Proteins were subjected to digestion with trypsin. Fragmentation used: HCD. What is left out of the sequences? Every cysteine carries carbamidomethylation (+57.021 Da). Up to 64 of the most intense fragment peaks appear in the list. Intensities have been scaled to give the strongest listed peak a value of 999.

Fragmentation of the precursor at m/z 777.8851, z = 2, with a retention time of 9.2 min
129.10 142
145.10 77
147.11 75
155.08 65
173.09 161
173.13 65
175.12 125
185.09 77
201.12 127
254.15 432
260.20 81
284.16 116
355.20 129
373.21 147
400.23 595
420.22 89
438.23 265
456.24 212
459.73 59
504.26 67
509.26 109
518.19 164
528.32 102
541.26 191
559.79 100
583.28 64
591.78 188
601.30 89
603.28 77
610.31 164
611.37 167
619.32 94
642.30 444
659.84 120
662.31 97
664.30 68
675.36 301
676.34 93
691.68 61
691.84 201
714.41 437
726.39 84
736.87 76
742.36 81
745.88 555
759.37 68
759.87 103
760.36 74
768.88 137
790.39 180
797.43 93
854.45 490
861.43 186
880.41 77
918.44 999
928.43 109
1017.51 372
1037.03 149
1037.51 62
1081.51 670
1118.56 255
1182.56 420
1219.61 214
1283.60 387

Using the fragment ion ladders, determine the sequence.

Precursor: m/z 777.8851; charge: 2+; neutral mass: 1553.756 Da.

From a start of water plus a proton (19.018), the y ions read from the C-terminal end:
y1 175.12: +156.10 = R
y 400.23: +225.11 = possibly P + Q (order not shown)
y 528.32: +128.09 = K
y 675.36: +147.04 = M(+15.99)
y 790.39: +115.03 = D
y 861.43: +71.04 = A
y 918.44: +57.01 = G
y 1081.51: +163.07 = Y
y 1182.56: +101.05 = T
y 1283.60: +101.04 = T
MH+ - last y ion: 271.16 = a gap that this step does not resolve

Starting from a proton (1.007), the b series reads from the N-terminus:
b2 173.09: +172.08 = possibly A + T (order not shown)
b4 373.21: +200.12 = possibly L/I + S, or T + V (order not shown)
b 880.41: +507.20 = a gap that this step does not resolve

From b 173.09, y 1283.60 and the neutral mass: 99.08 = V

What the steps support is [gap 172.08]VTTYGADM[+15.9949]K[gap 225.11]R; they leave the rest open.

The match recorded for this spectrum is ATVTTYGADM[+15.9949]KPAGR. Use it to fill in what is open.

The gap of 172.08 is AT, calculated 172.085.
The gap of 225.11 is PAG, calculated 225.111.
Whole peptide: calculated 1553.751 Da, measured 1553.756.

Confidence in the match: firm
Peak identities:
175.12  y1
400.23  y4
528.32  y5
675.36  y6
790.39  y7
861.43  y8
918.44  y9
459.73  y9(2+)
1081.51  y10
541.26  y10(2+)
1182.56  y11
591.78  y11(2+)
1283.60  y12
642.30  y12(2+)
691.84  y13(2+)
742.36  y14(2+)
173.09  b2
373.21  b4
880.41  b9
662.31  b13(2+)
611.37  y6-CH4SO
726.39  y7-CH4SO
797.43  y8-CH4SO
854.45  y9-CH4SO
1017.51  y10-CH4SO
509.26  y10-CH4SO(2+)
1118.56  y11-CH4SO
559.79  y11-CH4SO(2+)
1219.61  y12-CH4SO
610.31  y12-CH4SO(2+)
659.84  y13-CH4SO(2+)
155.08  b2-H2O
254.15  b3-H2O
355.20  b4-H2O
456.24  b5-H2O
145.10  a2
745.88  p-CH4SO(2+)
768.88  p-H2O(2+)
173.13  int. TV-CO
201.12  int. TV